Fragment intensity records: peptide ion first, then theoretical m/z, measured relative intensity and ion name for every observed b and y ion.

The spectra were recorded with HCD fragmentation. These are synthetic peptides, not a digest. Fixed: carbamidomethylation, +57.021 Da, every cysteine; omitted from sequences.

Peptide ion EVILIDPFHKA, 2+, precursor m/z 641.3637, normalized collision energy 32
218.15	12	y2+
229.12	79	b2+
300.17	2	y5++
342.20	49	b3+
355.21	31	y3+
357.68	1	y6++
414.22	4	y7++
455.29	18	b4+
470.77	7	y8++
502.28	5	y4+
527.31	9	y9++
599.33	100	y5+
714.36	40	y6+
827.44	49	y7+
940.53	51	y8+
1053.61	26	y9+

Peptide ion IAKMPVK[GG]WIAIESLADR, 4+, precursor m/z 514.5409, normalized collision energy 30
175.12	34	y1+
181.10	2	y3++
185.13	28	b2+
237.64	8	y4++
281.15	5	y5++
290.15	15	y2+
313.22	7	b3+
361.18	97	y3+
402.22	3	y7++
441.77	4	b7++
444.26	17	b4+
474.27	35	y4+
534.80	14	b8++
541.32	5	b5+
561.30	100	y5+
591.35	10	b9++
626.87	25	b10++
640.39	9	b6+
683.41	9	b11++
690.34	62	y6+
803.43	14	y7+
874.46	8	y8+
987.55	5	y9+
1068.60	9	b8+
1181.69	4	b9+

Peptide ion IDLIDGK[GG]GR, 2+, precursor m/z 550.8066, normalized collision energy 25
175.12	1	y1+
229.12	27	b2+
232.14	6	y2+
342.20	53	b3+
380.21	5	y6++
436.75	29	y7++
455.29	9	b4+
474.28	3	y3+
494.26	12	y8++
531.30	28	y4+
570.31	7	b5+
646.33	100	y5+
759.41	45	y6+
869.47	3	b7+
872.49	21	y7+
987.52	14	y8+

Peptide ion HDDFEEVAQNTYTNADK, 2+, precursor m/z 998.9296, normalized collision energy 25
147.11	22	y1+
253.09	66	b2+
262.14	23	y2+
333.18	22	y3+
368.12	46	b3+
447.22	16	y4+
515.19	28	b4+
548.27	33	y5+
644.23	34	b5+
711.33	20	y6+
773.27	63	b6+
812.38	16	y7+
868.36	12	b15++
872.34	95	b7+
926.42	67	y8+
943.38	46	b8+
1054.48	73	y9+
1071.44	24	b9+
1125.52	100	y10+
1185.48	18	b10+
1224.59	37	y11+
1286.53	15	b11+
1353.63	35	y12+
1449.59	10	b12+
1482.67	21	y13+
1629.74	16	y14+
1735.72	11	b15+
1744.77	31	y15+
1850.75	22	b16+
1859.79	17	y16+

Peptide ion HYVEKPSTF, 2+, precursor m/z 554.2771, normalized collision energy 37
166.09	19	y1+
267.13	28	y2+
301.13	100	b2+
354.17	5	y3+
377.70	6	b6++
400.20	23	b3+
421.21	5	b7++
451.22	51	y4+
471.74	3	b8++
529.24	31	b4+
579.31	17	y5+
657.34	12	b5+
708.36	6	y6+
807.42	13	y7+
970.49	11	y8+